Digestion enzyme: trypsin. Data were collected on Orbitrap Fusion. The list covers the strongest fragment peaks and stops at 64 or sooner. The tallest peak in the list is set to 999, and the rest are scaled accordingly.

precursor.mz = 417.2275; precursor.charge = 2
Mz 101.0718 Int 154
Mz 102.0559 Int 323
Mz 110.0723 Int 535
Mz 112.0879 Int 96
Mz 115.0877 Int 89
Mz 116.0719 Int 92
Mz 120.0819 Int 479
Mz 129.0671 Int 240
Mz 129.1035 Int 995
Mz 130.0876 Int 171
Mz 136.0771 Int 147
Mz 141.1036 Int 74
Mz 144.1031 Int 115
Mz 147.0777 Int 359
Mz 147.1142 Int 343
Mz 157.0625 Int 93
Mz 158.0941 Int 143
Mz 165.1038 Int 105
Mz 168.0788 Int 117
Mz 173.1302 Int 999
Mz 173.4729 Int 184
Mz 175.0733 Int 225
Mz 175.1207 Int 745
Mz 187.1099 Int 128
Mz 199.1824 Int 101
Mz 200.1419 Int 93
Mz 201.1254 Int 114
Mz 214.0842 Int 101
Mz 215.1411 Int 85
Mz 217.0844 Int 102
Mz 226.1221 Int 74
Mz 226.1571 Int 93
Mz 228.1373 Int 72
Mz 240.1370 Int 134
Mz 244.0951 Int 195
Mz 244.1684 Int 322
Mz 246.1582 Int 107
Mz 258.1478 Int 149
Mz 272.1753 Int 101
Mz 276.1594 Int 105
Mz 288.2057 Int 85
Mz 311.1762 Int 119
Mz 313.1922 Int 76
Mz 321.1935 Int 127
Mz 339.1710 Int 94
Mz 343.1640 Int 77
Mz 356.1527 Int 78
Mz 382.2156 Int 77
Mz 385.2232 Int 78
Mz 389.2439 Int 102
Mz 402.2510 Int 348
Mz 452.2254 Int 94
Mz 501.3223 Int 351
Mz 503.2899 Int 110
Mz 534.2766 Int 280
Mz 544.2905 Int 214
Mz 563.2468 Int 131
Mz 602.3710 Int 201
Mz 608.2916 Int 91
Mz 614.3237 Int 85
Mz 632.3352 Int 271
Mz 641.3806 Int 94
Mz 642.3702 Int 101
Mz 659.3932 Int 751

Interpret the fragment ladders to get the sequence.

With a charge of 2+, the precursor at m/z 417.2275 amounts to 832.440 Da as a neutral molecule.

For the y series, read from the C-terminus and start from water plus a proton (19.018):
y1 175.1207: +156.1029 = R
y2 288.2057: +113.0850 = L/I
y3 402.2510: +114.0453 = N
y4 501.3223: +99.0713 = V
y5 602.3710: +101.0487 = T
y6 659.3932: +57.0222 = G
Spacing between the final y ion and MH+: 174.05 = possibly S + S

The steps fix [gap 174.05]GTVNLR, where a mass stands for residues that they leave open. Read L as L or I.

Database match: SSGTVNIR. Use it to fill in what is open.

SS weighs 174.064, for the gap of 174.05.
Calculated mass 832.440 Da; observed 832.440 Da.

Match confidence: 0.99
Identified fragments: 175.12 y1+ | 288.21 y2+ | 402.25 y3+ | 501.32 y4+ | 602.37 y5+ | 659.39 y6+ | 175.07 b2+ | 158.09 y1-NH3+ | 385.22 y3-NH3+ | 641.38 y6-H2O+ | 642.37 y6-NH3+ | 321.19 y6-H2O++ | 157.06 b2-H2O+ | 214.08 b3-H2O+ | 147.08 a2+ | 240.14 internal GTV-H2O | 258.15 internal GTV | 112.09 immonium R-NH3